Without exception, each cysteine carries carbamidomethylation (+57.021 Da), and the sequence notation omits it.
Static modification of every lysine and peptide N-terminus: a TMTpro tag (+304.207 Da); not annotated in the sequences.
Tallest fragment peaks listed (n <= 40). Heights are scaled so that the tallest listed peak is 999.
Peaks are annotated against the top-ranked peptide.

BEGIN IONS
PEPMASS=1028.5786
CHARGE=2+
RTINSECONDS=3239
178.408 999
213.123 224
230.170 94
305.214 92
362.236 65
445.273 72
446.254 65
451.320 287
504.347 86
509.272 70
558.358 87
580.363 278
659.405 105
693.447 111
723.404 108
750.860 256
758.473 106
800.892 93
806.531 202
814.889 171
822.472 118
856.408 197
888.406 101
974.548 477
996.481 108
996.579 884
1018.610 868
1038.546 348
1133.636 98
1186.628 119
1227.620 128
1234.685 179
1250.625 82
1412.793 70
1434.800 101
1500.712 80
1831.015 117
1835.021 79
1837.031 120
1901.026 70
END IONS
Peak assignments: y1 451.320, y2 580.363, y3 693.447, y4 806.531, y6 1018.610, y7 1133.636, y8 1234.685, y10 1434.800, b1 362.236, b2 509.272, b4 723.404, b5 822.472, b7 1038.546, b9 1250.625, b2-CH4SO 445.273, b3-CH4SO 558.358, b4-CH4SO 659.405, b5-CH4SO 758.473, b7-CH4SO 974.548, b9-CH4SO 1186.628, b11-CH4SO 1412.793, parent-CH4SO²⁺ 996.579, cleaved tag 305.214
Candidates, best first: {"GM(ox)ITVTDPDLIEK": "99%"}
Modified residues: oxidation on M2; Elemental formula: C78[13C]14H156N16[15N]4O29S; Calculated mass: 2055.1419 Da; Share of listed intensity explained: 62%; Bond coverage: 11 of 12; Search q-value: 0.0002; Protein: Ubiquitin-like modifier-activating enzyme 6 (UBA6, A0AVT1); Residues the ladder does not order: P8-D9

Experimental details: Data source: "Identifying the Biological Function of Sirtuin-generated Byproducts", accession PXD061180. The analysed material came from Homo sapiens. Sample details: strain: HCT116; material: cell lysate; extract: soluble fraction after 48-58 °C heat gradient; multiplexed treatments: water control, O-acetyl-ADP-ribose, ADP-ribose, nicotinamide, NAD, AMP (1 mM each). Digestion: trypsin. Mass spectrometer Orbitrap Fusion Lumos, fragmentation HCD.